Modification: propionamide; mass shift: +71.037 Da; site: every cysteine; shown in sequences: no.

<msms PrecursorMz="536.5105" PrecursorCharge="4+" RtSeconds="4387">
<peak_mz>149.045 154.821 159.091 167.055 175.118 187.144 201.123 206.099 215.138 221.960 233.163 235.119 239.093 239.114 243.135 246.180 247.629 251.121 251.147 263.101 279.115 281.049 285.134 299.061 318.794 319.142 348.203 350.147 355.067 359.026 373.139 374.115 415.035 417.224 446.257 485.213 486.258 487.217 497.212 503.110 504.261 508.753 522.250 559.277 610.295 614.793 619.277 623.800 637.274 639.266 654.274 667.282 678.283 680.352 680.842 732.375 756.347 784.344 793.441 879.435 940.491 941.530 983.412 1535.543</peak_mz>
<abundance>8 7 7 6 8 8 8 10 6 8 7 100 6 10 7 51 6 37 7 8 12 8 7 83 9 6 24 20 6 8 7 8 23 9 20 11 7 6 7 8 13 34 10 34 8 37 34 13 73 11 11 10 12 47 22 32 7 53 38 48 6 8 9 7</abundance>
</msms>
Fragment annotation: internal LE-CO = 215.138 | b2+ = 235.119 | internal TH = 239.114 | internal LE = 243.135 | y2+ = 246.180 | internal HL = 251.147 | internal DF = 263.101 | internal HF = 285.134 | b5++ = 319.142 | b3+ = 348.203 | y4-H2O+ = 486.258 | y4+ = 504.261 | y8++ = 508.753 | b4+ = 522.250 | y9++ = 559.277 | y10-H2O++ = 614.793 | y10++ = 623.800 | b5+ = 637.274 | y11++ = 680.352 | y6+ = 732.375 | a6+ = 756.347 | b6+ = 784.344 | y7+ = 879.435
Top candidate: PHLCDFLETHFLDEEVK
Confidence: 0.99
Modified residues: only the fixed ones
Formula: C97H143N23O30S
Calculated mass: 2142.0092 Da
Explained intensity: 54%
Backbone bonds with an ion: 12 of 16
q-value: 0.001
Protein: Ferritin light chain (FTL, P02792)
Residues: 124-140
Measured neutral mass: 2142.013 Da
Peptide ends: one end was not made by the enzyme
Residues whose order the peaks leave open: P1-H2, L12-D13, V16-K17

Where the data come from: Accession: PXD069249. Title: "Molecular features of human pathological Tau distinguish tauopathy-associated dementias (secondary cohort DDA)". Species of origin: Homo sapiens. Experimental condition: material: brain tissue, Brodmann area 39; extract: sarkosyl-insoluble fraction; clinical group: progressive supranuclear palsy. Protease used: trypsin. Note that the data were acquired on Q Exactive HF with HCD fragmentation.